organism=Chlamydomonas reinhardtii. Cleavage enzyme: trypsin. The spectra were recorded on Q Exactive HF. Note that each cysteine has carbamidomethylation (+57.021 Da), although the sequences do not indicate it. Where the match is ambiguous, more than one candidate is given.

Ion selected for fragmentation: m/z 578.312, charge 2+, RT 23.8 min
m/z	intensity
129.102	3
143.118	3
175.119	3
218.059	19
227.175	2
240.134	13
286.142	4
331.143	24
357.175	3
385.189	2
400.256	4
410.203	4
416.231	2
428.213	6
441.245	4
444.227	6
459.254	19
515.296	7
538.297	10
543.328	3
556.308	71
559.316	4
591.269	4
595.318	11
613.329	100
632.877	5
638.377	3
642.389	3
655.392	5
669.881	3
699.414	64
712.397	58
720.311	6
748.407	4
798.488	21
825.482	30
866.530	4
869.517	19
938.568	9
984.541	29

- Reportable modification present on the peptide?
  No, nothing to report.

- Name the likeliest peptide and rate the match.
  1. GCLLVGPPGTGK (99%)

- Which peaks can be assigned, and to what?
  459.254,y5
556.308,y6
613.329,y7
712.397,y8
825.482,y9
938.568,y10
218.059,b2
331.143,b3
444.227,b4
129.102,y1-H2O
441.245,y5-H2O
538.297,y6-H2O
595.318,y7-H2O
416.231,a4
227.175,int LL
410.203,int PPGTG
Probably co-isolated: VADAVGVTLGPR/2 at m/z 577.83, with y1 175.119, b4 357.175, y5 543.328, y6 642.389, y7 699.414, y9 869.517, y10 984.541